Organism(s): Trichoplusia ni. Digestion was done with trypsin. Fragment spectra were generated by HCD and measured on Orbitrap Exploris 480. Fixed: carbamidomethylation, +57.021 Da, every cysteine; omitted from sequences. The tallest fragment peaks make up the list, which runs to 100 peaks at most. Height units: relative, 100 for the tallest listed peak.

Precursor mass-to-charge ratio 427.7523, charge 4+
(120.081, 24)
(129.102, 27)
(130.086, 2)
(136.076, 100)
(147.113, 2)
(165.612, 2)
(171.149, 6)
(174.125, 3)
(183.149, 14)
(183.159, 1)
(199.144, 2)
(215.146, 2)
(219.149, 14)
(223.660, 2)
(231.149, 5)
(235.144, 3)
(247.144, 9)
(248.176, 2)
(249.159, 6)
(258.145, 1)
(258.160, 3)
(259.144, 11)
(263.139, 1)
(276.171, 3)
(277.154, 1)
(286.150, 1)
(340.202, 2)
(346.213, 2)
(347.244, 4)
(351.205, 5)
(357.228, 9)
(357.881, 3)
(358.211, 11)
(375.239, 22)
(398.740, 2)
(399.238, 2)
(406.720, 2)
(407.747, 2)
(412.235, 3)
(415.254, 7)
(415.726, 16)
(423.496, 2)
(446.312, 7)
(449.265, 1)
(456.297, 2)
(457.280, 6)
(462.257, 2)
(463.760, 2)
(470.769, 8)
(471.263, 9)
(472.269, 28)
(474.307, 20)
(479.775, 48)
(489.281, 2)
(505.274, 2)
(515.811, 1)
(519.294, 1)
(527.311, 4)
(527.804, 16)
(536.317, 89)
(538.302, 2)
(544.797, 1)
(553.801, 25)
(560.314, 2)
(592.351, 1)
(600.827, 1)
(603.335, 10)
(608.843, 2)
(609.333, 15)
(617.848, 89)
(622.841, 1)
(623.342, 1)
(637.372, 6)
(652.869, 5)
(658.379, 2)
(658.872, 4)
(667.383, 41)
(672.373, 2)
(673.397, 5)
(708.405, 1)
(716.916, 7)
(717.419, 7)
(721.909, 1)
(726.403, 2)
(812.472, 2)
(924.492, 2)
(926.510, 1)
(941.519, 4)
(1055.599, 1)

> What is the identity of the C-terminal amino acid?
Residue: lysine (K).

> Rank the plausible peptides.
KFVVYIERIQREK
Match confidence: 0.99

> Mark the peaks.
immonium F 120.081; y1-H2O 129.102; y1-NH3 130.086; immonium Y 136.076; y1 147.113; int VV-CO 171.149; int VV 199.144; int FV-CO 219.149; int VY-CO 235.144; int FV 247.144; a2 248.176; int YI-CO 249.159; y2-H2O 258.145; b2-H2O 258.160; b2-NH3 259.144; int VY 263.139; b2 276.171; int YI 277.154; int ER 286.150; int FVV 346.213; a3 347.244; b3-H2O 357.228; y8^3 357.881; b3-NH3 358.211; b3 375.239; int IER 399.238; y9^3 412.235; y6^2 415.254; prec-NH3^4 423.496; a4 446.312; b4-H2O 456.297; b4-NH3 457.280; y7-H2O^2 470.769; y7-NH3^2 471.263; b4 474.307; y7^2 479.775; y8-NH3^2 527.804; y8^2 536.317; y4 560.314; y9-H2O^2 608.843; y9-NH3^2 609.333; y9^2 617.848; b5 637.372; y10-H2O^2 658.379; y10-NH3^2 658.872; y10^2 667.383; y5 673.397; b11-NH3^2 708.405; y6-NH3 812.472; y7-NH3 941.519

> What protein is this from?
60S ribosomal protein L26 (LOC113505833, A0A7E5WUF4), residues 77 to 89.

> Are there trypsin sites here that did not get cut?
missed=3; after K1, R8 and R11.

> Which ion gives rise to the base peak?
m/z 136.076 is due to immonium Y, that is, the immonium ion of tyrosine.